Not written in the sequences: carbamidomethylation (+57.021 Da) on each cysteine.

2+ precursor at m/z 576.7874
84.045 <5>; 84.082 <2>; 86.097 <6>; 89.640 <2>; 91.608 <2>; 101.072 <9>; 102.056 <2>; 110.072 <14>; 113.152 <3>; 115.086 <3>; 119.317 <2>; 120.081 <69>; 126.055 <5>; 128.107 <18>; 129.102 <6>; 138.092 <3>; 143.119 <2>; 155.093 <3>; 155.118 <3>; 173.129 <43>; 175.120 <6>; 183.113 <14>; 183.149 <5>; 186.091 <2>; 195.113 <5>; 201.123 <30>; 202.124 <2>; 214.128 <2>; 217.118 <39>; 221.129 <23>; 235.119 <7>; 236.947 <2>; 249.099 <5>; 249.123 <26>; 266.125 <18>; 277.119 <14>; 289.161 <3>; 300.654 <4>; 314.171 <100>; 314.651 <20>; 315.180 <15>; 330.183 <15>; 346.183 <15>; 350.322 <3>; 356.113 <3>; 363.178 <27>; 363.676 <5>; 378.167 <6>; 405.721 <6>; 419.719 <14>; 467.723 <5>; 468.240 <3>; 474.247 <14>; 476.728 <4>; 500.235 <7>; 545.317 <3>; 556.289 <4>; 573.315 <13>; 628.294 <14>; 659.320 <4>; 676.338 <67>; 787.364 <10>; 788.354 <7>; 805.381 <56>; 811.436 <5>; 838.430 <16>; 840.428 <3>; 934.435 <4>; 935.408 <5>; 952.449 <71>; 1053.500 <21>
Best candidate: VTFETTQGNR (firm)
Modifications: none
Precursor mass error: +2.7 ppm
Intensity explained: 55%
Backbone bonds with an ion: 8 of 9
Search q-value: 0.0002
Taxon: Anaerostipes caccae
Measured neutral mass: 1151.560 Da
Explained peaks: 84.05 immonium E-H2O, 101.07 immonium Q, 102.06 immonium E, 120.08 immonium F, 173.13 a2+, 175.12 y1+, 183.11 b2-H2O+, 201.12 b2+, 202.12 b2+ isotope, 221.13 TF-CO internal, 249.12 TF internal, 277.12 FE internal, 289.16 y2+, 330.18 b3-H2O+, 346.18 y3+, 378.17 TFE internal, 467.72 y8-H2O++, 474.25 y4+, 476.73 y8++, 676.34 y6+, 787.36 y7-H2O+, 788.35 y7-NH3+, 805.38 y7+, 934.44 y8-H2O+, 952.45 y8+, 1053.50 y9+

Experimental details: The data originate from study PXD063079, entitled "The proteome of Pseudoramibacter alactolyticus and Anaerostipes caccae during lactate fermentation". The study covers Anaerostipes caccae and Pseudoramibacter alactolyticus. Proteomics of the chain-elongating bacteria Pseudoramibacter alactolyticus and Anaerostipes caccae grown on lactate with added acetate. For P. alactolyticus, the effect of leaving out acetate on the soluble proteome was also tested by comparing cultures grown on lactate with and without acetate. Digestion of the proteins employed trypsin. Instrument = Q Exactive; fragmentation = HCD.